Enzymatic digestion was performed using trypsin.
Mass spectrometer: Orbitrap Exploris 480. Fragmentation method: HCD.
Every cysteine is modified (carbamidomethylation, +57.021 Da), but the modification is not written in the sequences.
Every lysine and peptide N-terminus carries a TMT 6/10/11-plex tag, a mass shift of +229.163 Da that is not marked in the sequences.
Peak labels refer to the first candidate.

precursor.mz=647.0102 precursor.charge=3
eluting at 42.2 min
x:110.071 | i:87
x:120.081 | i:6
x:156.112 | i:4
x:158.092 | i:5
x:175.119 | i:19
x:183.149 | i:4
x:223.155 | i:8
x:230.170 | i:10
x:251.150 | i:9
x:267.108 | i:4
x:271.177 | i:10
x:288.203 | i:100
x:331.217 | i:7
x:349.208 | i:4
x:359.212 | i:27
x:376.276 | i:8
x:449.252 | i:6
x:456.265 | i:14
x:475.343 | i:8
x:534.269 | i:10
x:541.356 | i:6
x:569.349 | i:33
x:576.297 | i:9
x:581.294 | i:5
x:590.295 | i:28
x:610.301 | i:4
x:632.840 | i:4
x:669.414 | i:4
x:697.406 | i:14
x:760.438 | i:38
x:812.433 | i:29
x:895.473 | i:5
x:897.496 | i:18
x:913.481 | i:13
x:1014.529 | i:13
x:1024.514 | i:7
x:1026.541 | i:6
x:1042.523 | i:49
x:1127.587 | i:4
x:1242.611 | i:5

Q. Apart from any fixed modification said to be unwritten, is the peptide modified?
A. Modifications to report: none.

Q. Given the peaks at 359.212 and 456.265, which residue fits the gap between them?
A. Peak-to-peak difference 97.053; matches proline (P), residue mass 97.053.

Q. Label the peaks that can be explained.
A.
110.071: imm. H
158.092: y1-NH3+
175.119: y1+
223.155: HL-CO internal
230.170: intact tag
251.150: HL internal
267.108: EH internal
271.177: y2-NH3+
288.203: y2+
331.217: a1+
359.212: b1+
449.252: y7++
456.265: b2+
534.269: y4+
541.356: a3+
569.349: b3+
581.294: b8-H2O++
590.295: b8++
669.414: a4+
697.406: b4+
760.438: y6+
812.433: b5+
895.473: b6-H2O+
897.496: y7+
913.481: b6+
1014.529: a7+
1024.514: b7-H2O+
1026.541: y8+
1042.523: b7+
1127.587: y9+
1242.611: y10+

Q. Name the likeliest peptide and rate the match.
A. EPLQDTEHLIMDLR
Match confidence: 0.99
Other possibilities: n/a

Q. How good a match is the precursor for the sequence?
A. Theoretical m/z = 647.0101, thus error = +0.2 ppm.